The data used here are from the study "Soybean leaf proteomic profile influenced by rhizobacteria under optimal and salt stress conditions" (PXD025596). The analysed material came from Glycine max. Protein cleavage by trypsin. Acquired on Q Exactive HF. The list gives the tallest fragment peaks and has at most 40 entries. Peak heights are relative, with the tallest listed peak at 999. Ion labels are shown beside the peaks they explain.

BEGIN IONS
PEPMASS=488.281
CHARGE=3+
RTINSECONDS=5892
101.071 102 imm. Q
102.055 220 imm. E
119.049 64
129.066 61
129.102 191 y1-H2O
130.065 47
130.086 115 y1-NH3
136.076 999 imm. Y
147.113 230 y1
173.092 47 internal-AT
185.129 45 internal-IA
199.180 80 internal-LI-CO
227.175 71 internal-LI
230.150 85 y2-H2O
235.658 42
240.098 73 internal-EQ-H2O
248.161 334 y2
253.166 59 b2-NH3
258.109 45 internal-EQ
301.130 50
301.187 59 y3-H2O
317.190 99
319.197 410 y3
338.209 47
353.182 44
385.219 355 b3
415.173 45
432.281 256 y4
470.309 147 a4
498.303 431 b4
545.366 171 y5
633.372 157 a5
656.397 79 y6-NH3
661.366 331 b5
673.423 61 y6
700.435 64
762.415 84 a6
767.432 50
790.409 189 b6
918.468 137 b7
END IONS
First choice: IRDLYEQLIATK (99%)
Formula: C66H111N17O20 | Theoretical neutral mass: 1461.8191 Da | Intensity explained: 90% | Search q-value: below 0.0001 | Protein match: Phosphoribulokinase (LOC100807126, I1L540) | Residues: 387-398 | Organism: Glycine max | Neutral mass: 1461.821 Da | Order not shown by the fragments: I1-D3